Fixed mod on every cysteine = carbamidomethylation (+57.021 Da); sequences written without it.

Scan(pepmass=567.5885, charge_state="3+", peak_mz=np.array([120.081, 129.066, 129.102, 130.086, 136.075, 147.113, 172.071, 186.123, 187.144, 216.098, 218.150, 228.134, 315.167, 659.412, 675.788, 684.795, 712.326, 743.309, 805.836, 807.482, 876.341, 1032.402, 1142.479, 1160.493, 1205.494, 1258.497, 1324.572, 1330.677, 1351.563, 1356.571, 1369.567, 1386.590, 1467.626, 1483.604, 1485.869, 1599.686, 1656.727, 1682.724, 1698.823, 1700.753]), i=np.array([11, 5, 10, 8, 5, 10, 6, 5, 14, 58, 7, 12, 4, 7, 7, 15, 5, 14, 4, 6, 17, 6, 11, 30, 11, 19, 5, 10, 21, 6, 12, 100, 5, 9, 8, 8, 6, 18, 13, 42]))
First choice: TNVPEPAELSEFMAK and a calcium ion in place of two protons (+37.947 Da), position not fixed by the fragments
Confidence: 90%
Also possible: n/a
Peak assignments: imm(F) (120.081) | y1-H2O (129.102) | y1-NH3 (130.086) | y1 (147.113) | b2 (216.098) | y2 (218.150) | b3 (315.167) | y12-H2O^2 (684.795) | y6 (712.326) | b8 (876.341) | y10-H2O (1142.479) | y10 (1160.493) | b11 (1205.494) | y12-NH3 (1369.567) | y12 (1386.590) | b13 (1483.604) | y14 (1599.686) | parent (1700.753)

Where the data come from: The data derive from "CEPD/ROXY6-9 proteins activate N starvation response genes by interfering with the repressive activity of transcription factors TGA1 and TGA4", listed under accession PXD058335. organism=Arabidopsis thaliana. The sample: strain: Col-0; material: root; treatment: biotin 150 µM, 1 h; extract: streptavidin pull-down of biotinylated proteins. The enzyme used for digestion was trypsin. The data come from Q Exactive HF. Peaks come from MaxQuant's processed lists, in which most multiply charged fragments are given as 1+.